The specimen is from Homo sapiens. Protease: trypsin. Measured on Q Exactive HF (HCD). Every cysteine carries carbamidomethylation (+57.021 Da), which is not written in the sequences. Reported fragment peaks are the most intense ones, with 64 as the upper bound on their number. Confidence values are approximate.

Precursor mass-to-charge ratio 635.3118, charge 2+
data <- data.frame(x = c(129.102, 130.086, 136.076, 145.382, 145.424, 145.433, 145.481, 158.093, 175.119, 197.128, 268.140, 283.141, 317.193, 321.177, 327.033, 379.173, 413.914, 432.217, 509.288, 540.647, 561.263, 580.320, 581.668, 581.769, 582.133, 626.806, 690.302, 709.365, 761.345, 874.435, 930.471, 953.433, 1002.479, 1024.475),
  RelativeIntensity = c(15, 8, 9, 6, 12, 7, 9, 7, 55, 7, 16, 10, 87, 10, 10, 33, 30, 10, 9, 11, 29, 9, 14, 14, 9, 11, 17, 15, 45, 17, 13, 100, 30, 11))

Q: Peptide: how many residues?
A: Its length is 11 residues.

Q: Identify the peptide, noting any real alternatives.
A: {"(-17.03)-QRQLAEEDAAR": "99%"}

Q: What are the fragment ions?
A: 175.119 (y1); 317.193 (y3); 432.217 (y4); 561.263 (y5); 690.302 (y6); 761.345 (y7); 874.435 (y8); 1002.479 (y9); 268.140 (b2); 509.288 (b4); 580.320 (b5); 709.365 (b6); 953.433 (b8); 1024.475 (b9); 158.093 (y1-NH3); 379.173 (b3-NH3); 626.806 (p-NH3²⁺)

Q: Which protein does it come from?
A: Plectin (PLEC, Q15149), residues 1953 to 1963.

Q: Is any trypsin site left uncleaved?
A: 1 altogether: after R2.

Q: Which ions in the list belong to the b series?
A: b2, b4, b5, b6, b8 and b9.